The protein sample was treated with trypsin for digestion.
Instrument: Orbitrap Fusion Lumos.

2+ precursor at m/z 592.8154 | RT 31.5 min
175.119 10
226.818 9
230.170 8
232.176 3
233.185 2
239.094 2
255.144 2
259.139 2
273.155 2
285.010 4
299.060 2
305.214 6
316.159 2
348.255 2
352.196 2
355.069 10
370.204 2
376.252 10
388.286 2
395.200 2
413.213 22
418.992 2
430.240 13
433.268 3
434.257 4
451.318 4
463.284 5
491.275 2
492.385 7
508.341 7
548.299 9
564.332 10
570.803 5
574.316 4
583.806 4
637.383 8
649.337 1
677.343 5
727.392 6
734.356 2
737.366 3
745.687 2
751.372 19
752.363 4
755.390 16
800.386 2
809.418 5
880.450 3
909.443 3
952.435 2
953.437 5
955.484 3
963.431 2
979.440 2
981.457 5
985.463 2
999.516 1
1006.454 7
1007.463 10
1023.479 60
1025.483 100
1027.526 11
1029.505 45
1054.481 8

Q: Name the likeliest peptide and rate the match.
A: [TMTpro]-EGTYPGTR (0.90)

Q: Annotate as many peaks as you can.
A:
y1: 175.119
y2-NH3: 259.139
cleaved tag: 305.214
y3-NH3: 316.159
y4-NH3: 413.213
y4: 430.240
b1: 434.257
a2: 463.284
b2: 491.275
a3: 564.332
b3-H2O: 574.316
prec-H2O 2+: 583.806
a4: 727.392
y7: 751.372
b4: 755.390

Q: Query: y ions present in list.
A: y1, y4 and y7.

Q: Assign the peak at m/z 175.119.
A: Ion y1 is the peak at m/z 175.119: the last residue (R), charge 1+.